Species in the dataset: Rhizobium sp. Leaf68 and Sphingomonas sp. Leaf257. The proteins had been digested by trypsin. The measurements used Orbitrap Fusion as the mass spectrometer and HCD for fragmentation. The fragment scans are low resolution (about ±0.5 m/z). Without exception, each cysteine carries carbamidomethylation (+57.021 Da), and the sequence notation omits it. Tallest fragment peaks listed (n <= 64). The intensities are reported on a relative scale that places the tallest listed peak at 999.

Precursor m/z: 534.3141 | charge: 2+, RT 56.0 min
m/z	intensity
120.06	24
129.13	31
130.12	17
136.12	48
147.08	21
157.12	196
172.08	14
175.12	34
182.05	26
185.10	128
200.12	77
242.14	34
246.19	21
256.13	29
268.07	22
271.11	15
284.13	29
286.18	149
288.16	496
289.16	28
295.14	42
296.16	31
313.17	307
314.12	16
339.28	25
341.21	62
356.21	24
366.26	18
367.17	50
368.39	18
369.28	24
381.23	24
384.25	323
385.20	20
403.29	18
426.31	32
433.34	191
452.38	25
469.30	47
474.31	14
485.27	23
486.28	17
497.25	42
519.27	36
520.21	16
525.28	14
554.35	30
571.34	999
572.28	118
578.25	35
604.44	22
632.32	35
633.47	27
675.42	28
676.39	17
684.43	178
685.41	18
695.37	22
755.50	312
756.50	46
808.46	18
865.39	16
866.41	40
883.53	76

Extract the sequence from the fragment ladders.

With a charge of 2+, the precursor at m/z 534.3141 amounts to 1066.614 Da as a neutral molecule.

y-ion ladder, read starting at the C-terminus, from H2O plus a proton (19.018):
y1 175.12: +156.10 = R
y2 288.16: +113.04 = L/I
y ion 474.31: +186.15 = tentatively W, or A + D, or E + G, or S + V, order unknown
y ion 571.34: +97.03 = P
y ion 684.43: +113.09 = L/I
y ion 755.50: +71.07 = A
y ion 883.53: +128.03 = K/Q
Spacing between the final y ion and MH+: 184.09 = tentatively A + L/I, or P + S, order unknown

The b ladder begins at 1.007 (a proton) and is read from the N-terminus:
b2 185.10: +184.09 = tentatively A + L/I, or P + S, order unknown
b3 313.17: +128.07 = K/Q
b4 384.25: +71.08 = A
b5 497.25: +113.00 = L/I

So far the sequence reads [gap 184.09](K/Q)ALP[gap 186.15]LR, with masses in place of the unread parts. L is written for L/I.

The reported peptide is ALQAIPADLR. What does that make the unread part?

The gap of 184.09 is AL, calculated 184.121.
The gap of 186.15 is AD, calculated 186.064.
Its calculated mass is 1066.613 Da, and the precursor gives 1066.614.

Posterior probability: 0.99
Interpreted peaks:
157.12,a2+ or y1-H2O+
175.12,y1+
185.10,b2+
286.18,y5++
288.16,y2+
295.14,b3-H2O+
313.17,b3+
356.21,a4+
366.26,b4-H2O+
367.17,b4-NH3+
384.25,b4+
433.34,y8-H2O++
469.30,a5+
474.31,y4+
497.25,b5+
554.35,y5-NH3+
571.34,y5+
572.28,y5+ iso1
684.43,y6+
685.41,y6+ iso1
755.50,y7+
756.50,y7+ iso1
866.41,y8-NH3+
883.53,y8+